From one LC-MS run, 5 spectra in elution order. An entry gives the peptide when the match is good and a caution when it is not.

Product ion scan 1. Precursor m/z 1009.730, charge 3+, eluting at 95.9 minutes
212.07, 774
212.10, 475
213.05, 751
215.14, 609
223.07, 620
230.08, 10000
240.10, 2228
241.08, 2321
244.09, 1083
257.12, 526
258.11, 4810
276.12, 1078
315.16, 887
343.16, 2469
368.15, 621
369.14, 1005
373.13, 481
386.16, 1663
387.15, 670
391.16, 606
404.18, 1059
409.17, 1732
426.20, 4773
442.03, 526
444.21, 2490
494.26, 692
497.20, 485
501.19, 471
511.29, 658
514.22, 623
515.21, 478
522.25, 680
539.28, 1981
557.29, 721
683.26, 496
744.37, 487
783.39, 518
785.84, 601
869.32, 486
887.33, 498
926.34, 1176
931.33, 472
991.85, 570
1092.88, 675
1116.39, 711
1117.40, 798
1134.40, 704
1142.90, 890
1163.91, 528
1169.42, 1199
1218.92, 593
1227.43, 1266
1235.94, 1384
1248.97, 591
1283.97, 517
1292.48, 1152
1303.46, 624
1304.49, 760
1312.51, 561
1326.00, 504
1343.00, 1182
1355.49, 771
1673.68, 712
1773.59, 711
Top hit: DNLTLWTSDHAC(cam)EEGEGGEGGEEQQEQ and a sodium ion in place of a proton (+21.982 Da), position not fixed by the fragments
Certainty: strong
Protein match: 14-3-3 domain-containing protein (ywhaq, A0A671YNB7); Position in protein: 241-267
Explained peaks:
212.07, 774 [b2-H2O]
212.10, 475 [?]
213.05, 751 [b2-NH3]
215.14, 609 [int(LT)]
223.07, 620 [?]
230.08, 10000 [b2]
240.10, 2228 [?]
241.08, 2321 [?]
244.09, 1083 [int(GEG)]
257.12, 526 [int(QQ)]
258.11, 4810 [y2-H2O]
276.12, 1078 [y2]
315.16, 887 [a3]
343.16, 2469 [b3]
368.15, 621 [?]
369.14, 1005 [?]
373.13, 481 [int(EGEG)]
386.16, 1663 [y3-H2O]
387.15, 670 [y3-NH3]
391.16, 606 [?]
404.18, 1059 [y3]
409.17, 1732 [?]
426.20, 4773 [b4-H2O]
442.03, 526 [?]
444.21, 2490 [b4]
494.26, 692 [?]
497.20, 485 [?]
501.19, 471 [?]
511.29, 658 [?]
514.22, 623 [y4-H2O]
515.21, 478 [y4-NH3]
522.25, 680 [?]
539.28, 1981 [b5-H2O]
557.29, 721 [b5]
683.26, 496 [y5]
744.37, 487 [?]
783.39, 518 [?]
785.84, 601 [?]
869.32, 486 [y7]
887.33, 498 [?]
926.34, 1176 [y8]
931.33, 472 [?]
991.85, 570 [?]
1092.88, 675 [?]
1116.39, 711 [?]
1117.40, 798 [?]
1134.40, 704 [y21-NH3²⁺]
1142.90, 890 [y21²⁺]
1163.91, 528 [?]
1169.42, 1199 [y11]
1218.92, 593 [?]
1227.43, 1266 [y22-NH3²⁺]
1235.94, 1384 [y22²⁺]
1248.97, 591 [?]
1283.97, 517 [y23-NH3²⁺]
1292.48, 1152 [y23²⁺]
1303.46, 624 [?]
1304.49, 760 [?]
1312.51, 561 [b24²⁺]
1326.00, 504 [?]
1343.00, 1182 [y24²⁺]
1355.49, 771 [y13]
1673.68, 712 [?]
1773.59, 711 [y16]

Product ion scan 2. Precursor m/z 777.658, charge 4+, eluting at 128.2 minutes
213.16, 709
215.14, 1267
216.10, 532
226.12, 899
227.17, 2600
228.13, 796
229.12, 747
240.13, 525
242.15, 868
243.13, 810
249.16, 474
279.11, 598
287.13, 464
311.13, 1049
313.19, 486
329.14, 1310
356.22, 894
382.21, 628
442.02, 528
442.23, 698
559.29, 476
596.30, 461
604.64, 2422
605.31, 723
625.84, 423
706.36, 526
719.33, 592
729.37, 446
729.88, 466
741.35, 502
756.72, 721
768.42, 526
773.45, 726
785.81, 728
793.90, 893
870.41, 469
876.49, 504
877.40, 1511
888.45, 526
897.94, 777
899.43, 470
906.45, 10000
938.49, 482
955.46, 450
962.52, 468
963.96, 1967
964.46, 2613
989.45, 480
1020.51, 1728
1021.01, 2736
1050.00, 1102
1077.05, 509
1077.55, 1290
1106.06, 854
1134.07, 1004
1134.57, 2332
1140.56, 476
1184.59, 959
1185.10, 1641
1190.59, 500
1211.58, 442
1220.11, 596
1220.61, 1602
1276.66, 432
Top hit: LLEAQIATGGIIDPQESHRLPVETAYER at M+1
Certainty: strong
Alternative assignments: LLEAQ(deam)IATGGIIDPQESHRLPVETAYER (very weak)
Protein match: Plectin (pleca, A0A671YRC3); Position in protein: 4241-4268
Explained peaks, taking the likeliest candidate:
213.16, 709 [?]
215.14, 1267 [int(LE-CO)]
216.10, 532 [int(TGG)]
226.12, 899 [int(PQ)]
227.17, 2600 [b2]
228.13, 796 [int(GGI)]
229.12, 747 [int(ID)]
240.13, 525 [?]
242.15, 868 [int(QI)]
243.13, 810 [int(LE)]
249.16, 474 [?]
279.11, 598 [?]
287.13, 464 [y2-NH3]
311.13, 1049 [int(EAQ-H2O)]
313.19, 486 [int(AQI)]
329.14, 1310 [int(EAQ)]
356.22, 894 [b3]
382.21, 628 [?]
442.02, 528 [?]
442.23, 698 [int(LEAQ)]
559.29, 476 [?]
596.30, 461 [?]
604.64, 2422 [y15³⁺]
605.31, 723 [?]
625.84, 423 [?]
706.36, 526 [?]
719.33, 592 [?]
729.37, 446 [y12²⁺]
729.88, 466 [?]
741.35, 502 [?]
756.72, 721 [?]
768.42, 526 [?]
773.45, 726 [?]
785.81, 728 [?]
793.90, 893 [y13²⁺]
870.41, 469 [?]
876.49, 504 [?]
877.40, 1511 [?]
888.45, 526 [?]
897.94, 777 [y15-NH3²⁺]
899.43, 470 [?]
906.45, 10000 [y15²⁺]
938.49, 482 [?]
955.46, 450 [y16-NH3²⁺]
962.52, 468 [?]
963.96, 1967 [y16²⁺]
964.46, 2613 [y8]
989.45, 480 [?]
1020.51, 1728 [y17²⁺]
1021.01, 2736 [y17²⁺ iso1]
1050.00, 1102 [?]
1077.05, 509 [y18²⁺]
1077.55, 1290 [y9]
1106.06, 854 [?]
1134.07, 1004 [y20²⁺]
1134.57, 2332 [y20²⁺ iso1]
1140.56, 476 [?]
1184.59, 959 [y21²⁺]
1185.10, 1641 [y21²⁺ iso1]
1190.59, 500 [?]
1211.58, 442 [y22-NH3²⁺]
1220.11, 596 [y22²⁺]
1220.61, 1602 [y22²⁺ iso1]
1276.66, 432 [y23²⁺]

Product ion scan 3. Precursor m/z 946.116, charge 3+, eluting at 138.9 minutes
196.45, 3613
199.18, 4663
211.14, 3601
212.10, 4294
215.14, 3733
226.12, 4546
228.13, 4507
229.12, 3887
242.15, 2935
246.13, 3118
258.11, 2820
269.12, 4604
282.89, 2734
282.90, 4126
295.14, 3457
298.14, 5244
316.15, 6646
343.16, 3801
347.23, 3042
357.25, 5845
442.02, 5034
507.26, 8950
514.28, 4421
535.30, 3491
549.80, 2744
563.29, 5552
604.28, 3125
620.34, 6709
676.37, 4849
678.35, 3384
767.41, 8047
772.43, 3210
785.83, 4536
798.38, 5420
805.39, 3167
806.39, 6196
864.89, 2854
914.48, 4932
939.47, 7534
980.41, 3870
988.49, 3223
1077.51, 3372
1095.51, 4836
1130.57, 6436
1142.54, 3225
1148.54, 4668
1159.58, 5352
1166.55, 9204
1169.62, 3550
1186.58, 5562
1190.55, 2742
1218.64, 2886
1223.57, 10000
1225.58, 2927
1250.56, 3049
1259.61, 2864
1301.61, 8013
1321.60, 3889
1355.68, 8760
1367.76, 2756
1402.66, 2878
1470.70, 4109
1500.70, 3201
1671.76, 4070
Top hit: HTGPGILSM(ox)ANAGPNTN(deam)GSQFFLC(cam)TVK
Certainty: very strong
Protein match: Peptidyl-prolyl cis-trans isomerase (LOC115592636, A0A671YKH6); Position in protein: 92-118
Explained peaks:
196.45, 3613 [?]
199.18, 4663 [?]
211.14, 3601 [?]
212.10, 4294 [int(GPG)]
215.14, 3733 [?]
226.12, 4546 [int(AGP)]
228.13, 4507 [?]
229.12, 3887 [?]
242.15, 2935 [?]
246.13, 3118 [?]
258.11, 2820 [?]
269.12, 4604 [int(GPN)]
282.89, 2734 [?]
282.90, 4126 [?]
295.14, 3457 [?]
298.14, 5244 [?]
316.15, 6646 [?]
343.16, 3801 [?]
347.23, 3042 [y3]
357.25, 5845 [?]
442.02, 5034 [?]
507.26, 8950 [y4]
514.28, 4421 [?]
535.30, 3491 [a6]
549.80, 2744 [?]
563.29, 5552 [b6]
604.28, 3125 [?]
620.34, 6709 [y5]
676.37, 4849 [b7]
678.35, 3384 [?]
767.41, 8047 [y6]
772.43, 3210 [?]
785.83, 4536 [?]
798.38, 5420 [y14-H2O²⁺]
805.39, 3167 [?]
806.39, 6196 [?]
864.89, 2854 [?]
914.48, 4932 [y7]
939.47, 7534 [?]
980.41, 3870 [?]
988.49, 3223 [?]
1077.51, 3372 [b11-H2O]
1095.51, 4836 [b11]
1130.57, 6436 [?]
1142.54, 3225 [?]
1148.54, 4668 [b12-H2O]
1159.58, 5352 [b13-CH4SO]
1166.55, 9204 [b12]
1169.62, 3550 [?]
1186.58, 5562 [y10]
1190.55, 2742 [?]
1218.64, 2886 [?]
1223.57, 10000 [b13]
1225.58, 2927 [?]
1250.56, 3049 [?]
1259.61, 2864 [?]
1301.61, 8013 [y11]
1321.60, 3889 [?]
1355.68, 8760 [?]
1367.76, 2756 [?]
1402.66, 2878 [y12]
1470.70, 4109 [?]
1500.70, 3201 [?]
1671.76, 4070 [?]

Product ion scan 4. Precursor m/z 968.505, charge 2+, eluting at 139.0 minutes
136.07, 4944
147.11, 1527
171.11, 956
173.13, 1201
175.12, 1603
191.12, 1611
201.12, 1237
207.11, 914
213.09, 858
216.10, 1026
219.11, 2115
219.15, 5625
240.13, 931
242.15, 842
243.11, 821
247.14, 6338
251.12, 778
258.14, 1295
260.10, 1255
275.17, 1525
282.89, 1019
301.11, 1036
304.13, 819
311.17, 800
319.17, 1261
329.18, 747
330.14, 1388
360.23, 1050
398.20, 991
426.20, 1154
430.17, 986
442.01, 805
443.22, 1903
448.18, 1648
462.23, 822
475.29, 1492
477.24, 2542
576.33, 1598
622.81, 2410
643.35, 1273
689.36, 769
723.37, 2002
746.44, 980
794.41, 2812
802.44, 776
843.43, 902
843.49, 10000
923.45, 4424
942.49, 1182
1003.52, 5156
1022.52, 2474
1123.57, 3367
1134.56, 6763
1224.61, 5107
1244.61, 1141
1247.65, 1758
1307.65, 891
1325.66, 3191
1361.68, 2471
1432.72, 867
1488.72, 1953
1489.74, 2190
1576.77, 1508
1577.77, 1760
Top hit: FVLSGANIMC(cam)PGLTSLGAK
Certainty: moderate
Explained peaks:
136.07, 4944 [?]
147.11, 1527 [y1]
171.11, 956 [int(GL)]
173.13, 1201 [?]
175.12, 1603 [?]
191.12, 1611 [?]
201.12, 1237 [y2-NH3]
207.11, 914 [?]
213.09, 858 [?]
216.10, 1026 [int(SGA)]
219.11, 2115 [?]
219.15, 5625 [a2]
240.13, 931 [?]
242.15, 842 [int(LGA)]
243.11, 821 [int(GAN)]
247.14, 6338 [b2]
251.12, 778 [?]
258.14, 1295 [y3-NH3]
260.10, 1255 [?]
275.17, 1525 [y3]
282.89, 1019 [?]
301.11, 1036 [?]
304.13, 819 [?]
311.17, 800 [?]
319.17, 1261 [?]
329.18, 747 [int(LSGA)]
330.14, 1388 [int(SGAN)]
360.23, 1050 [b3]
398.20, 991 [?]
426.20, 1154 [?]
430.17, 986 [?]
442.01, 805 [?]
443.22, 1903 [?]
448.18, 1648 [?]
462.23, 822 [?]
475.29, 1492 [y5]
477.24, 2542 [?]
576.33, 1598 [y6]
622.81, 2410 [?]
643.35, 1273 [?]
689.36, 769 [b7]
723.37, 2002 [?]
746.44, 980 [y8]
794.41, 2812 [?]
802.44, 776 [b8]
843.43, 902 [?]
843.49, 10000 [y9]
923.45, 4424 [?]
942.49, 1182 [?]
1003.52, 5156 [y10]
1022.52, 2474 [?]
1123.57, 3367 [?]
1134.56, 6763 [y11]
1224.61, 5107 [?]
1244.61, 1141 [?]
1247.65, 1758 [y12]
1307.65, 891 [?]
1325.66, 3191 [?]
1361.68, 2471 [y13]
1432.72, 867 [y14]
1488.72, 1953 [?]
1489.74, 2190 [y15]
1576.77, 1508 [y16]
1577.77, 1760 [y16 iso1]

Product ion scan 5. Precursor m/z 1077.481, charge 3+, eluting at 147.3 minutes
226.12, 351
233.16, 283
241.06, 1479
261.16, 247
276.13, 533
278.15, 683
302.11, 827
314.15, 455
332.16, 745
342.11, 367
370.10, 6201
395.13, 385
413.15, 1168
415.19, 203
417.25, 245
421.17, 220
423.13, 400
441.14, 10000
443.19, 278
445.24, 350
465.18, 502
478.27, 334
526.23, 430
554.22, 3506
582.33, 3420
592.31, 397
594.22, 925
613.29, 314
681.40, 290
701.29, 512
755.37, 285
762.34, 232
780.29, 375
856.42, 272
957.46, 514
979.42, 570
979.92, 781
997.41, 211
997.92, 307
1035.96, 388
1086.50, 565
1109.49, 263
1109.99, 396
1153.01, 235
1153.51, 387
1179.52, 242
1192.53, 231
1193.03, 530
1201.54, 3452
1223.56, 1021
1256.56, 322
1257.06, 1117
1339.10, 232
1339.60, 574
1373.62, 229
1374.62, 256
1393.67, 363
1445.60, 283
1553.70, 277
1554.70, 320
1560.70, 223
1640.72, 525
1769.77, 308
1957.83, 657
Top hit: C(pyrocam)PEALFQPSFLGMESC(cam)GIHETTYNSIMK
Certainty: moderate
Explained peaks:
226.12, 351 [int(QP)]
233.16, 283 [int(LF-CO)]
241.06, 1479 [b2]
261.16, 247 [int(LF)]
276.13, 533 [int(FQ)]
278.15, 683 [y2]
302.11, 827 [?]
314.15, 455 [int(PSF-H2O)]
332.16, 745 [int(PSF)]
342.11, 367 [a3]
370.10, 6201 [b3]
395.13, 385 [?]
413.15, 1168 [a4]
415.19, 203 [?]
417.25, 245 [?]
421.17, 220 [?]
423.13, 400 [b4-H2O]
441.14, 10000 [b4]
443.19, 278 [?]
445.24, 350 [int(PSFL)]
465.18, 502 [?]
478.27, 334 [y4]
526.23, 430 [a5]
554.22, 3506 [b5]
582.33, 3420 [?]
592.31, 397 [y5]
594.22, 925 [?]
613.29, 314 [?]
681.40, 290 [?]
701.29, 512 [b6]
755.37, 285 [y6]
762.34, 232 [?]
780.29, 375 [?]
856.42, 272 [y7]
957.46, 514 [y8]
979.42, 570 [y17²⁺]
979.92, 781 [y17²⁺ iso1]
997.41, 211 [?]
997.92, 307 [?]
1035.96, 388 [y18²⁺]
1086.50, 565 [y9]
1109.49, 263 [y19²⁺]
1109.99, 396 [y19²⁺ iso1]
1153.01, 235 [y20²⁺]
1153.51, 387 [y20²⁺ iso1]
1179.52, 242 [?]
1192.53, 231 [y21-H2O²⁺]
1193.03, 530 [y21-NH3²⁺]
1201.54, 3452 [y21²⁺]
1223.56, 1021 [y10]
1256.56, 322 [b11-NH3]
1257.06, 1117 [y22-NH3²⁺]
1339.10, 232 [y23²⁺]
1339.60, 574 [y23²⁺ iso1]
1373.62, 229 [?]
1374.62, 256 [?]
1393.67, 363 [y12]
1445.60, 283 [?]
1553.70, 277 [y13]
1554.70, 320 [y13 iso1]
1560.70, 223 [?]
1640.72, 525 [y14]
1769.77, 308 [y15]
1957.83, 657 [y17]

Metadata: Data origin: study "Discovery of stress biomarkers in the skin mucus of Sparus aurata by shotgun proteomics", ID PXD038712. Biological source: Sparus aurata. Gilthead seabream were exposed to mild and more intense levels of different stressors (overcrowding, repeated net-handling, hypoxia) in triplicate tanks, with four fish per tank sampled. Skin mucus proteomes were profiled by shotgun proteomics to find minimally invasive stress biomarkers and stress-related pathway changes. Conditions of this sample: material: skin mucus; treatment: hypoxia. Digest: trypsin. The measurements were made on Q Exactive.